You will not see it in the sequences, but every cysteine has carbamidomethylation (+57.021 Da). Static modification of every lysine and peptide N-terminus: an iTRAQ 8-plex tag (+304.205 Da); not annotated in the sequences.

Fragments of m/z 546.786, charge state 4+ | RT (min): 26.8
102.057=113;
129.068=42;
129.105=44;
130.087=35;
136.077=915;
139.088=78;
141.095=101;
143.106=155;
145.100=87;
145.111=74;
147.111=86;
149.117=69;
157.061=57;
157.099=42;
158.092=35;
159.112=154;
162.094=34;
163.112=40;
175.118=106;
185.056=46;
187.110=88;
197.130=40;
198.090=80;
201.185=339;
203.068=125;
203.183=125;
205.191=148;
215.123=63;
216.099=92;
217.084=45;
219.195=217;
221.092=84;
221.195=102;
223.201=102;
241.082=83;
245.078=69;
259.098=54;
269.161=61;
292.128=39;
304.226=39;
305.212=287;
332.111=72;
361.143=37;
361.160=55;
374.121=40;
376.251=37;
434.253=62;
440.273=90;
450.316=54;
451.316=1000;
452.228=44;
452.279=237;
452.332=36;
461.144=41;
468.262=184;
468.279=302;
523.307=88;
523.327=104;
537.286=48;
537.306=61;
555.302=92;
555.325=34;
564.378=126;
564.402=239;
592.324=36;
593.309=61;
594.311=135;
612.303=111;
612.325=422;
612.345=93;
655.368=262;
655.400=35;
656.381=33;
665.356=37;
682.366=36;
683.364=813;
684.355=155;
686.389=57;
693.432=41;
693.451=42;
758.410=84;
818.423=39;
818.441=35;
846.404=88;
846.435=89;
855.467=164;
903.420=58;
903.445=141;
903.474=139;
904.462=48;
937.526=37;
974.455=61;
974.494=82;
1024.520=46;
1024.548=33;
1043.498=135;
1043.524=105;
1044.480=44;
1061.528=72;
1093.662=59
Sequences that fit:
1) YSGAYGASVSDEELK (0.99)
PTMs: only the fixed ones
Formula: C82[13C]14H150N22[15N]2O33
Calculated monoisotopic mass: 2183.1208 Da
Matched intensity: 52%
Bond coverage: 13 of 14
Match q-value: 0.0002
Protein match: Coiled-coil-helix-coiled-coil-helix domain containing 3 (CHCHD3, A0ABI7WKS1)
Species: Felis catus
Ions assigned:
internal GA	129.068
Imm-Y	136.077
internal SV-CO	159.112
internal SD-H2O	185.056
internal SV	187.110
internal SGA-H2O	198.090
internal SD	203.068
internal SGA	216.099
internal DE-CO	217.084
internal YG	221.092
internal DE	245.078
internal GAY	292.128
cleaved tag	305.212
internal SDE	332.111
internal DEE	374.121
a1	440.273
y1	451.316
b1	468.279
b2-H2O	537.306
b2	555.302
y2	564.402
b3-H2O	594.311
b3	612.325
b4-H2O	665.356
b4	683.364
y3	693.451
a5	818.441
b5	846.435
b6	903.445
y5	937.526
b7	974.494
y6	1024.548
b8-H2O	1043.498
b8	1061.528

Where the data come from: Biological source: Felis catus. Recorded for this sample: time: 7 days post-infection. The protease used was trypsin. The instrument in this experiment was TripleTOF 5600.